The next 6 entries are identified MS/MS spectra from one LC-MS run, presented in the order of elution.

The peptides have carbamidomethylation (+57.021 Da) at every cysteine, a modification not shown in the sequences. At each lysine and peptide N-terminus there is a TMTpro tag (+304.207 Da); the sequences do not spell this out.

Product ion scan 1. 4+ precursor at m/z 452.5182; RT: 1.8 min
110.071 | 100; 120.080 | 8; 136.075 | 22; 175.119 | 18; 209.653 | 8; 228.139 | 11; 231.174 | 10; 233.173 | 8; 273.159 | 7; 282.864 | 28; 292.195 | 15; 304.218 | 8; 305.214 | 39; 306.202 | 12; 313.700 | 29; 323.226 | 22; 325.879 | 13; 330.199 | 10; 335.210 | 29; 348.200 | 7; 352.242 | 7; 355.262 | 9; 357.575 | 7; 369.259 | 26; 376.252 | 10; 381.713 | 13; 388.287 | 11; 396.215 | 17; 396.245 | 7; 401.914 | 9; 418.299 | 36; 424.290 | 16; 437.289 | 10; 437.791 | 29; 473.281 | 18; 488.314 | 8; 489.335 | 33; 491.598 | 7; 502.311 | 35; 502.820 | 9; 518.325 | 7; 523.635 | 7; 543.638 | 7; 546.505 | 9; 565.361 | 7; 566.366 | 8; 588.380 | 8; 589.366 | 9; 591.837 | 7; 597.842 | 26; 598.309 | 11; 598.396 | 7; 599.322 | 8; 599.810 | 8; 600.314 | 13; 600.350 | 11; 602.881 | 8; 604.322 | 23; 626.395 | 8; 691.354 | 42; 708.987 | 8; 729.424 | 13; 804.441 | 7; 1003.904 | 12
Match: KHEISMQVAR
Probability correct: 99%
PTMs: only the fixed ones; Elemental formula: C66[13C]14H137N19[15N]4O21S; Precursor error: +0.3 ppm; Matched intensity: 39%; Protein match: 1-acyl-sn-glycerol-3-phosphate acyltransferase delta (AGPAT4, Q9NRZ5); Organism: Homo sapiens
Fragment annotation:
y1 175.12
y4 473.28
y5 604.32
y6 691.35
y7 804.44
b1 2+ 369.26
b2 2+ 437.79
b2 3+ 292.20
b3 2+ 502.31
b3 3+ 335.21
b5 3+ 401.91
immonium H 110.07
tag ion 305.21

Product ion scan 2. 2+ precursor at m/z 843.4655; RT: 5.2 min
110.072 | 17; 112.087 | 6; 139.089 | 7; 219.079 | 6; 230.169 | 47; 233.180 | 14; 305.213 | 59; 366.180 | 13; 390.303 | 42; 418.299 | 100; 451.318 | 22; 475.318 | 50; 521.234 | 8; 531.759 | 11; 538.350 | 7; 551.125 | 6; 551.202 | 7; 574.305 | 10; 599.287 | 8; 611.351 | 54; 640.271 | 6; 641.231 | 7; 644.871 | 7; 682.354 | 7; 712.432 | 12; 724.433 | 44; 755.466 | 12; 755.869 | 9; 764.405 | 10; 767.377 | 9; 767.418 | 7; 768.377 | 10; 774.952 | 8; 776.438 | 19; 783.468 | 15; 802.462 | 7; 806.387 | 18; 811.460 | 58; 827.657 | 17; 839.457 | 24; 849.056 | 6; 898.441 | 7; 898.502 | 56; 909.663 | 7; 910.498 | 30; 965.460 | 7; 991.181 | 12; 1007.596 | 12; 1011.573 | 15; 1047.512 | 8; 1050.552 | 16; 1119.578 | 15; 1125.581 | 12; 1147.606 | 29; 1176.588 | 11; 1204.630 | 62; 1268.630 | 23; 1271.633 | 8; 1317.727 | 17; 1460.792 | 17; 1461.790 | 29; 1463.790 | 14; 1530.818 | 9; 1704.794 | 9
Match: LGPGM(+15.99)ADICK
Probability correct: 98%
PTMs: oxidation on M5; Elemental formula: C60[13C]14H126N14[15N]4O21S2; Precursor error: +1.6 ppm; Matched intensity: 55%; Protein match: Prosaposin (PSAP, P07602); Organism: Homo sapiens
Fragment annotation:
y1 451.32
y2 611.35
y3 724.43
y4 839.46
y5 910.50
y9 1268.63
b1 418.30
b2 475.32
b5 776.44
y7-CH4SO 1050.55
y8-CH4SO 1147.61
y9-CH4SO 1204.63
b5-CH4SO 712.43
b6-CH4SO 783.47
b8-CH4SO 1011.57
a1 390.30
p-CH4SO 2+ 811.46
tag ion 305.21

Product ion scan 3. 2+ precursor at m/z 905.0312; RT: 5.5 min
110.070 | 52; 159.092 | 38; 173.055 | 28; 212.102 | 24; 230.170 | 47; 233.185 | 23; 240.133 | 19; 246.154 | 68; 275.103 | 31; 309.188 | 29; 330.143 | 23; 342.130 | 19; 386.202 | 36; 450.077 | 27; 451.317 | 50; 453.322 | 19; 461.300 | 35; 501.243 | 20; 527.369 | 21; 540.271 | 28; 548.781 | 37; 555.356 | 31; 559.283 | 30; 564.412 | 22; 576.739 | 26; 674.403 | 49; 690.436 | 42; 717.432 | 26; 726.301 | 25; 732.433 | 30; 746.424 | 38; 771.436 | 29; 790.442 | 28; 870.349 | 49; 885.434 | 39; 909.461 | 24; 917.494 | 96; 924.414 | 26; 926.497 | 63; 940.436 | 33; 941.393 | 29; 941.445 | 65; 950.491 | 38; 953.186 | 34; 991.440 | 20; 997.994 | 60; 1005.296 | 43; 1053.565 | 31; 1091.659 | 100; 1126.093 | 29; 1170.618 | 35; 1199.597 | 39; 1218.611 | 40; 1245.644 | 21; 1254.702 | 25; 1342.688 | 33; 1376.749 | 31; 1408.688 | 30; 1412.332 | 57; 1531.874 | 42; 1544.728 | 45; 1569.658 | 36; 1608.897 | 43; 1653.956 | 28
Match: LHYNEGLNIK
Probability correct: 90%
PTMs: only the fixed ones; Elemental formula: C70[13C]14H135N17[15N]4O22; Precursor error: +2.0 ppm; Matched intensity: 16%
Fragment annotation:
y1 451.32
y2 564.41
y7 1091.66
y8 1254.70
b2 555.36
b8 1245.64
a2 527.37
a3 690.44
immonium H 110.07

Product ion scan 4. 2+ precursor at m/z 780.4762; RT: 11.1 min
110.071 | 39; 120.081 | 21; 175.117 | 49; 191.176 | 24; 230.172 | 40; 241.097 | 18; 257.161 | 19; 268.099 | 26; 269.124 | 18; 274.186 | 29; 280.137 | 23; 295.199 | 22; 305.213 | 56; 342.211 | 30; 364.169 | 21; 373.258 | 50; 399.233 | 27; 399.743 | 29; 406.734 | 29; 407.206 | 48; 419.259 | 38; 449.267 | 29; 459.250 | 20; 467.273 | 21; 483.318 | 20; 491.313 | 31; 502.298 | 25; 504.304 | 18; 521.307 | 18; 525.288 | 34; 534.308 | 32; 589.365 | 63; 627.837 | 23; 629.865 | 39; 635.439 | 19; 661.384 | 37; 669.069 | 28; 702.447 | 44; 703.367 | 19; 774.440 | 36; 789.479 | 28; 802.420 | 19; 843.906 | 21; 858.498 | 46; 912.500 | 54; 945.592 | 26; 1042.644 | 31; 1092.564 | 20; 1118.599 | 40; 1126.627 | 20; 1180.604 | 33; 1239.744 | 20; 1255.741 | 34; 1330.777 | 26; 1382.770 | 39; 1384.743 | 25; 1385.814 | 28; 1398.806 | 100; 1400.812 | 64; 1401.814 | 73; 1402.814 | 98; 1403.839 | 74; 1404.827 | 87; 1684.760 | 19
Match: NVALSGVLEVVR
Probability correct: 99%
PTMs: only the fixed ones; Elemental formula: C63[13C]7H123N17[15N]2O20; Precursor error: +0.7 ppm; Matched intensity: 23%; Protein match: E3 ubiquitin-protein ligase TRIM65 (TRIM65, Q6PJ69); Organism: Homo sapiens
Fragment annotation:
y1 175.12
y2 274.19
y3 373.26
y4 502.30
y8 858.50
y10 1042.64
b1 419.26
b3 589.37
b4 702.45
b5 789.48
b11 1385.81
y2-NH3 257.16
tag ion 305.21

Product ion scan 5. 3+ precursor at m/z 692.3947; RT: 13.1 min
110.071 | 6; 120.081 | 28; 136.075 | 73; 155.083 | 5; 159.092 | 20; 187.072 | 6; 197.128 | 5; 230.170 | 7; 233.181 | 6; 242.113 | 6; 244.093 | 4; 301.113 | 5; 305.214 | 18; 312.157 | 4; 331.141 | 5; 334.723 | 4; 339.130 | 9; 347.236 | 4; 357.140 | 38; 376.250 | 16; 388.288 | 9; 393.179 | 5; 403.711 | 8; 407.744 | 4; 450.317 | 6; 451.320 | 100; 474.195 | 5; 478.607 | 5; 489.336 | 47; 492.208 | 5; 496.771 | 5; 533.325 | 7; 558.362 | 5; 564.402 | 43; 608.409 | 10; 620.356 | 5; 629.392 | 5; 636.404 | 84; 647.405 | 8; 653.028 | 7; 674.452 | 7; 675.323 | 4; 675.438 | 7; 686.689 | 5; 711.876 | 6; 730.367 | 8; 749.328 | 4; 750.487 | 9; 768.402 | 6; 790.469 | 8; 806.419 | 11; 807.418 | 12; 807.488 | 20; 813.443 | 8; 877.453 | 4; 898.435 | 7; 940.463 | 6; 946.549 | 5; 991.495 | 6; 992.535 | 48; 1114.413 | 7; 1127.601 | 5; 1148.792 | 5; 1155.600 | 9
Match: ALFPGSDYIDQLK
Probability correct: 99%
PTMs: only the fixed ones; Elemental formula: C84[13C]14H153N17[15N]4O27; Precursor error: +1.3 ppm; Matched intensity: 67%; Protein match: Mitogen-activated protein kinase 11 (MAPK11, Q15759); Organism: Homo sapiens
Fragment annotation:
y1 451.32
y2 564.40
y4 807.49
b1 376.25
b2 489.34
b3 636.40
b7 992.54
b8 1155.60
y3-H2O 674.45
y3-NH3 675.44
y10-NH3 2+ 711.88
a3 608.41
a8 1127.60
internal PG 155.08
internal PGS 242.11
internal DQ 244.09
internal PGSD 357.14
immonium F 120.08
immonium Y 136.08
tag ion 305.21

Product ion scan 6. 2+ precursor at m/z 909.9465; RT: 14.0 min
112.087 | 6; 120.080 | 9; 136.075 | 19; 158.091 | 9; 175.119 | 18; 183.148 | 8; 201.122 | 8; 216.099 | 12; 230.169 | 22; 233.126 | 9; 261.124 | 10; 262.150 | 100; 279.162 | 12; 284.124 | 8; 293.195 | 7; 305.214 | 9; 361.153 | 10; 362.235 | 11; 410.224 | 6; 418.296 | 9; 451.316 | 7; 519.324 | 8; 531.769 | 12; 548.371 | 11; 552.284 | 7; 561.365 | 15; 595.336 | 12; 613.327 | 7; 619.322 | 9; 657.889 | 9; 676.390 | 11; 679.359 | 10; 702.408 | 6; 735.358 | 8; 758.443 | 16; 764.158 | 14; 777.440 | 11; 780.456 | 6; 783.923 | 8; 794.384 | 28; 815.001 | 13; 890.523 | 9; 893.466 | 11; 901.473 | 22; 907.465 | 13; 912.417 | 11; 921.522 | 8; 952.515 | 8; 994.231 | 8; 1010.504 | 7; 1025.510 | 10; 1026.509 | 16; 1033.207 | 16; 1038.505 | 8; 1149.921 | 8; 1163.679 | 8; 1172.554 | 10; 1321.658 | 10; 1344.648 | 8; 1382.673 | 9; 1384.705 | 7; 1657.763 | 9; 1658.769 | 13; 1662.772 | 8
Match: GWMDIMYAAVDSR
Probability correct: 99%
PTMs: only the fixed ones; Elemental formula: C74[13C]7H124N18[15N]2O23S2; Precursor error: +1.1 ppm; Matched intensity: 34%
Fragment annotation:
y1 175.12
y2 262.15
y8 912.42
y9 1025.51
b1 362.24
b3 679.36
b4 794.38
b5 907.47
b6 1038.51
y1-NH3 158.09
a6 1010.50
immonium R-NH3 112.09
immonium Y 136.08
tag ion 305.21

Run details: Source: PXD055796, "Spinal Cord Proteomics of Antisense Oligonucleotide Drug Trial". Taxonomy: Homo sapiens. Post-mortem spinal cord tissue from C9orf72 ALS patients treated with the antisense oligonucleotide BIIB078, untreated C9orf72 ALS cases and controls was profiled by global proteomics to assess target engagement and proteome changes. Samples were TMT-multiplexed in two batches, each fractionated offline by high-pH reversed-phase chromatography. Sample conditions: run type: fraction series; material: spinal cord tissue; extract: high-pH reversed-phase peptide fraction; fraction: 06. The digesting enzyme was trypsin. Instrument = Orbitrap Astral; fragmentation = HCD.